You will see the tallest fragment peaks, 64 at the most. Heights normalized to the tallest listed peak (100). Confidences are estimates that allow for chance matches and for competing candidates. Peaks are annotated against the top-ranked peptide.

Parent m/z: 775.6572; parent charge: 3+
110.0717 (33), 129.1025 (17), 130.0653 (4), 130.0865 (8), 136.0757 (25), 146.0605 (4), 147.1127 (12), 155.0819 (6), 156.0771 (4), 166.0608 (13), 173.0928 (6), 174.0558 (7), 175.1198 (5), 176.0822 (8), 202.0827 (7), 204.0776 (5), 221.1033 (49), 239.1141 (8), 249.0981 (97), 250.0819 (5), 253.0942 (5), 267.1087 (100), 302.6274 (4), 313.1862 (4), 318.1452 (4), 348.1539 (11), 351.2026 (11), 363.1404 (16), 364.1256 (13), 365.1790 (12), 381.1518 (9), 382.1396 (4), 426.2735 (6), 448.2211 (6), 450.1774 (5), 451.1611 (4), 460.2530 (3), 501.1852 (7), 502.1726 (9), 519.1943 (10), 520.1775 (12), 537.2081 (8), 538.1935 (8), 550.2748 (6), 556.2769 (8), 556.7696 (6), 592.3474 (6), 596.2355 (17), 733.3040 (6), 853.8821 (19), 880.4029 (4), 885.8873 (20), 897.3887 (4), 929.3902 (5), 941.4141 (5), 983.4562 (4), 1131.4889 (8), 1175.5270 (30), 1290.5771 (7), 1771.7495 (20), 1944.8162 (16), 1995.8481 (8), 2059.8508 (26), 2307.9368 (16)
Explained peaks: Imm-H 110.0717 | y1-H2O 129.1025 | y1-NH3 130.0865 | Imm-Y 136.0757 | y1 147.1127 | internal-PG 155.0819 | internal-NS 202.0827 | a2 239.1141 | b2-H2O 249.0981 | b2 267.1087 | internal-PGY 318.1452 | y2-NH3 348.1539 | b3-H2O 363.1404 | b3-NH3 364.1256 | y2 365.1790 | b3 381.1518 | y3-CH4SO 448.2211 | b4-H2O 450.1774 | b4-NH3 451.1611 | b5-H2O 537.2081 | b5-NH3 538.1935 | y4-NH3 596.2355 | y13-CH4SO++ 853.8821 | y13++ 885.8873 | y14++ 929.3902 | y8 1175.5270 | y15 1944.8162
Candidate sequences:
- EHNSSPGYYDGRYWTM(ox)W(diox)K (prob. 30%)
- EHNSSPGYYDGRYW(ox)TMW(diox)K (prob. 10%)
The site of the modification is ambiguous.

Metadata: Sample source (organism): Brachypodium distachyon. Conditions of this sample: material: leaf; health: healthy; extract: co-immunoprecipitation eluate, in-gel trypsin digest. The protein sample was treated with trypsin for digestion. These spectra were measured on Q Exactive HF. The software merged each recognised isotope cluster into one peak at charge 1.